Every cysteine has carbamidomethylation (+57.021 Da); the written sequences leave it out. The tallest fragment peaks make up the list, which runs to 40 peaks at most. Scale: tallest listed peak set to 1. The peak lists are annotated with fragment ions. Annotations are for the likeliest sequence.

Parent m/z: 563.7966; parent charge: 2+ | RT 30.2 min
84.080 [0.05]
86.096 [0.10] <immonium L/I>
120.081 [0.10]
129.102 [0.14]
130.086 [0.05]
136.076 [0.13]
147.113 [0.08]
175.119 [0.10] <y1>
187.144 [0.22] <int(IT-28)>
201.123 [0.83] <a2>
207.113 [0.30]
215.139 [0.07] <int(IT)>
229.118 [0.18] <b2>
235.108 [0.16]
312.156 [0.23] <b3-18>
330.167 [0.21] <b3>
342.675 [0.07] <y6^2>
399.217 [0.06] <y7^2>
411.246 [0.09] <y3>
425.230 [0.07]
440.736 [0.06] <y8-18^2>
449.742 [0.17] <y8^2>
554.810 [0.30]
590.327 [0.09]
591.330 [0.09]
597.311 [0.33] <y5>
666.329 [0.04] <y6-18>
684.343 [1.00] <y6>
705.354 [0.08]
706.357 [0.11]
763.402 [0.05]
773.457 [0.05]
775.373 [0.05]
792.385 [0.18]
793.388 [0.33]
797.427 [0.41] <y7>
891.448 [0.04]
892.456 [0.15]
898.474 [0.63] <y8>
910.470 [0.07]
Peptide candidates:
#1 DITLSGEHVR | 99%
Modified residues: none
Formula: C47H79N15O17
Share of listed intensity explained: 64%
Bond coverage: 6 of 9
Protein match: DNA gyrase subunit B (KIW84_032669, A0A9D4XYK5)
Organism: Pisum sativum
Probably co-isolated: AYVSDALSSGR/2 at m/z 563.28, with b2 235.108, y6 590.327, y7 705.354, y8 792.385, y9 891.448

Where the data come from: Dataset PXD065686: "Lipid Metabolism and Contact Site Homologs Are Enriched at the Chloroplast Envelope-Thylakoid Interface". Taxonomy: Lathyrus oleraceus. Conditions of this sample: material: chloroplast membrane fraction; extract: sucrose gradient membrane fraction, in-gel tryptic digest. Proteolysis was carried out with trypsin. What were the spectra measured on? Orbitrap Eclipse.